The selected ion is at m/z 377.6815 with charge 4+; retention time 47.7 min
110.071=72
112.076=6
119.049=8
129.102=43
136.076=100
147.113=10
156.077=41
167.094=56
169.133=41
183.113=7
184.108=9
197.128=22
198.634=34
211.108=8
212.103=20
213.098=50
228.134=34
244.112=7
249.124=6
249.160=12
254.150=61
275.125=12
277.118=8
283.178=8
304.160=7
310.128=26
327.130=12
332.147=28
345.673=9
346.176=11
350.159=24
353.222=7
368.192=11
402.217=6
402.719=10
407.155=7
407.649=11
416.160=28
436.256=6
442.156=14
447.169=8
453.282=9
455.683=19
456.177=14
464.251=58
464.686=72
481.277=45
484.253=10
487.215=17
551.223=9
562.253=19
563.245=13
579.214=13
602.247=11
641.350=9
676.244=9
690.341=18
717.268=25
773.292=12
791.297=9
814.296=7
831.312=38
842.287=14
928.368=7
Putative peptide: LNPVGVPNDDHHH[+57.0215] 0.35 or LNPVGVPNDDHH[+57.0215]H 0.35 or something unlisted 0.30
These differ only in where the modification sits.
Precursor neutral mass: 1506.697 Da
Identified fragments, assuming the first: 110.071 (immonium H), 169.133 (int(PV-CO)), 184.108 (int(NP-CO)), 197.128 (int(PV)), 211.108 (b2-NH3), 212.103 (int(NP)), 213.098 (y1), 228.134 (b2), 244.112 (y3²⁺), 254.150 (int(PVG)), 275.125 (int(HH)), 310.128 (y7³⁺), 327.130 (int(PND)), 332.147 (y2-H2O), 350.159 (y2), 368.192 (int(NPVG)), 407.155 (y6-H2O²⁺), 407.649 (y6-NH3²⁺), 416.160 (y6²⁺), 442.156 (int(PNDD)), 453.282 (a5), 455.683 (y7-H2O²⁺), 456.177 (y7-NH3²⁺), 464.251 (b5-NH3), 464.686 (y7²⁺), 481.277 (b5), 487.215 (y3), 579.214 (int(PNDDH)), 602.247 (y4), 717.268 (y5), 831.312 (y6), 928.368 (y7)

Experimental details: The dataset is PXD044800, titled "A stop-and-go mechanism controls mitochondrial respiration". The sample material stems from Saccharomyces cerevisiae. Protease: trypsin. Mass spectrometer: Orbitrap Exploris 480.